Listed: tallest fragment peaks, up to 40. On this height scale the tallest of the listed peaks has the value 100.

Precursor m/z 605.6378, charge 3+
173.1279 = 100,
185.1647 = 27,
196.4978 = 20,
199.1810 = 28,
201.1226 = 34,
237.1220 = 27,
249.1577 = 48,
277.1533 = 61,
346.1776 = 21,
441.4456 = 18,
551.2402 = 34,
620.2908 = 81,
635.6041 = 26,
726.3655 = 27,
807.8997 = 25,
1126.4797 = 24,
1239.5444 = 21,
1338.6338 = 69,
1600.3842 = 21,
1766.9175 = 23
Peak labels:
a2	173.1279
y10²⁺	620.2908
y11	1338.6338
internal-YL	277.1533
internal-YL-CO	249.1577
b2	201.1226
y12²⁺	726.3655
y13²⁺	807.8997
y9	1126.4797
b3-H2O	346.1776
y10	1239.5444
Top candidate: VTYLVLDEADRMFDK 90%
PTMs: none
Monoisotopic mass: 1813.8920 Da
Precursor error: -0.3 ppm
Share of listed intensity explained: 70%
Bond coverage: 5 of 14
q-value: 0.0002
Species: Caenorhabditis elegans

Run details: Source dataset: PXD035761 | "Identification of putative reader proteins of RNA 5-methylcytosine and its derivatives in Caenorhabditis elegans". Species of origin: Caenorhabditis elegans. Sample conditions: material: whole worm lysate, RNA bait pulldown; time: gravid adult; medium: NGM plates with E. coli HB101. Proteolysis: trypsin. Measurements were performed with Q Exactive as the instrument. Multiply charged fragments may be listed at their singly charged m/z, since the data were charge-deconvoluted.